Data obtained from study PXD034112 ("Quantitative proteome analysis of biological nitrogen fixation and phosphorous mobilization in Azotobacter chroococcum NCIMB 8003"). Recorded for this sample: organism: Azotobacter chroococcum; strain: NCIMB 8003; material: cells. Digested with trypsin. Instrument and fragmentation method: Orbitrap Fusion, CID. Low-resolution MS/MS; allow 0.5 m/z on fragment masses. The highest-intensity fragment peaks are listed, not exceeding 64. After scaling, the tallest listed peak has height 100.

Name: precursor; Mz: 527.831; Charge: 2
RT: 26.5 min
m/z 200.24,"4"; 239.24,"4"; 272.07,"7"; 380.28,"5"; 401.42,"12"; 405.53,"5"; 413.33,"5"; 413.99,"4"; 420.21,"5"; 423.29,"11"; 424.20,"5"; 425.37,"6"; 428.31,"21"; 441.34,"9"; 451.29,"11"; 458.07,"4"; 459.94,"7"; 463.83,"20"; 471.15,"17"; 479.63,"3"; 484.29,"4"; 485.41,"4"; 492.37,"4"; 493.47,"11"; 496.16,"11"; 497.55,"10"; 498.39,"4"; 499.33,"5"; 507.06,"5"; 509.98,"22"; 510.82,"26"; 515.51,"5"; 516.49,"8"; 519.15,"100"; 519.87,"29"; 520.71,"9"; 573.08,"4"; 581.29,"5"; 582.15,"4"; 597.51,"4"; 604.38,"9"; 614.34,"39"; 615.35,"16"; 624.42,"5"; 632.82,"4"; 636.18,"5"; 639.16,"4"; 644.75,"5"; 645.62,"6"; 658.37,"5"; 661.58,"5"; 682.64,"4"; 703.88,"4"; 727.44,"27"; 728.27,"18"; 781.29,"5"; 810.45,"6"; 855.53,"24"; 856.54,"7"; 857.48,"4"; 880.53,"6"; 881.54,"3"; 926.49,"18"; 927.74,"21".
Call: KAKLYYLR
Match confidence: very strong, 99%
Not ruled out: none found
Modifications: none
Elemental formula: C51H83N13O11
Cleavages seen: 6 of 7
Order taken from the database: Y6-L7
Marked peaks: 200.24: b2, 413.33: a4, 423.29: b4-H2O, 428.31: y6 2+, 441.34: b4, 451.29: y3, 463.83: y7 2+, 519.15: precursor-H2O 2+, 604.38: b5, 614.34: y4, 615.35: y4 M+1, 727.44: y5, 855.53: y6, 856.54: y6 M+1, 880.53: b7, 881.54: b7 M+1, 926.49: y7